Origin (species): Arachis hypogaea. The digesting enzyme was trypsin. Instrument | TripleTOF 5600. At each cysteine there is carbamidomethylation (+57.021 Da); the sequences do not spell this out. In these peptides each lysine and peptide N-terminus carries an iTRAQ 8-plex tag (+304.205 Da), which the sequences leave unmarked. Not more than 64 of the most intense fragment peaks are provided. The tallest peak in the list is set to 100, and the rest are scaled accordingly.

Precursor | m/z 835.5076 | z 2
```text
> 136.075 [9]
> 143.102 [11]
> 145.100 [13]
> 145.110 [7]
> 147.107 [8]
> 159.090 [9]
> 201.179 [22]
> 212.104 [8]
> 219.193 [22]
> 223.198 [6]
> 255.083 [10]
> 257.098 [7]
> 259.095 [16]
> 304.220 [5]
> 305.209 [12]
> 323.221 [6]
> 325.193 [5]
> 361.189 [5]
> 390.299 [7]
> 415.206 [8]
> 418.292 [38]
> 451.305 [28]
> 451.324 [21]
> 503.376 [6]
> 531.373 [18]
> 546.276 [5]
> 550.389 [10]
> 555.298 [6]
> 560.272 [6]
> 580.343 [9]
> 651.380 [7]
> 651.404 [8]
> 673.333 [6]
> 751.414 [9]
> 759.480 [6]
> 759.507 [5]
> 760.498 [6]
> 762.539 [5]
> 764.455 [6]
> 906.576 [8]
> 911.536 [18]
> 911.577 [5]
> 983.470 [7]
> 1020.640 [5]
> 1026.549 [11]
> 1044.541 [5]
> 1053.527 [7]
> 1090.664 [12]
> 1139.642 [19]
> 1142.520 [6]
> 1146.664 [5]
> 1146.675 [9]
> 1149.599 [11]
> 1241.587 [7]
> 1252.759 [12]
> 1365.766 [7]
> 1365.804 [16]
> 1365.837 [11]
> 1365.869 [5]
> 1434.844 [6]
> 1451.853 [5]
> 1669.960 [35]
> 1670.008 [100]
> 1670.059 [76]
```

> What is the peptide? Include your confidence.
LIIDFIAEK, probability 99%

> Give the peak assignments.
tag ion 305.209
a1 390.299
b1 418.292
y1 451.305
a2 503.376
b2 531.373
y2 580.343
y3 651.404
b4 759.480
y5 911.536
y6 1026.549
b7 1090.664
y7 1139.642
p 1670.008

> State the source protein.
GDSL esterase/lipase (Ahy_B06g084945, A0A444YT39), residues 80 to 88 (other genes whose proteins hold it: 3).

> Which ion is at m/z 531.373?
Peak at m/z 531.373, assigned b2: the first 2 residues (LI), charge 1+.